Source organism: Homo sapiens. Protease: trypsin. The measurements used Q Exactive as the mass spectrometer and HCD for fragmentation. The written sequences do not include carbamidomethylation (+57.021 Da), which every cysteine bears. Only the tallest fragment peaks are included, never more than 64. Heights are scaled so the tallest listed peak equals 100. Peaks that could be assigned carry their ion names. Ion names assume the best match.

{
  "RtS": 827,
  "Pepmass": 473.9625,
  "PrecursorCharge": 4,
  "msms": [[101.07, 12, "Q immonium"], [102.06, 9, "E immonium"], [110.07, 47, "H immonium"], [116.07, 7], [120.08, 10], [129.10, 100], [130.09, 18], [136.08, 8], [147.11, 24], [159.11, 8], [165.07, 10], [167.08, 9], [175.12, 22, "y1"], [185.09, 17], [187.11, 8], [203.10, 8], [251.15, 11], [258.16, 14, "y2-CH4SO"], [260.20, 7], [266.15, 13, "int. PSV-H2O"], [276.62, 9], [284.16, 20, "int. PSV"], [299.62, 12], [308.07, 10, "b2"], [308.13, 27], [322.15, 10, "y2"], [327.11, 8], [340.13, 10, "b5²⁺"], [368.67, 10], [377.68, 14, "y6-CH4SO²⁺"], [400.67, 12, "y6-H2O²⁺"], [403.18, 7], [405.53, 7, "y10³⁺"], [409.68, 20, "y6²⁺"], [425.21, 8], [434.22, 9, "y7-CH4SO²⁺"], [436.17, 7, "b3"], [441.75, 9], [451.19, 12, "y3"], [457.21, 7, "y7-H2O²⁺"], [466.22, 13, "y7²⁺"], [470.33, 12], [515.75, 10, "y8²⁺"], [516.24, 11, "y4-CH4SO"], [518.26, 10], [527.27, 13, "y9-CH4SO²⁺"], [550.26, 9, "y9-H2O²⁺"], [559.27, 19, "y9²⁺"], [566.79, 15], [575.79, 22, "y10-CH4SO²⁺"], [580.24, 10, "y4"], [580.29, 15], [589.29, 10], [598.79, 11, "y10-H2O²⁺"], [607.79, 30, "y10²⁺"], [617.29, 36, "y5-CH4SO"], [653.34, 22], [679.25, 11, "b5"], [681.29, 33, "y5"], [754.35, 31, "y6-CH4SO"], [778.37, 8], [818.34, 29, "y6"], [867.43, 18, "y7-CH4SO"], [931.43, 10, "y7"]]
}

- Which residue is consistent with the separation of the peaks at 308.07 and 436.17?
  The spacing comes out at 128.10. That corresponds to lysine (K), residue mass 128.09.

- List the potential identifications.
  * M(ox)CKQDPSVLHTEEM(ox)R (0.99)

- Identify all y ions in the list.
  y1, y2, y3, y4, y5, y6, y7, y8, y9 and y10.

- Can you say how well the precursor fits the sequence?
  By calculation the m/z is 473.9629, which means an error of -0.9 ppm.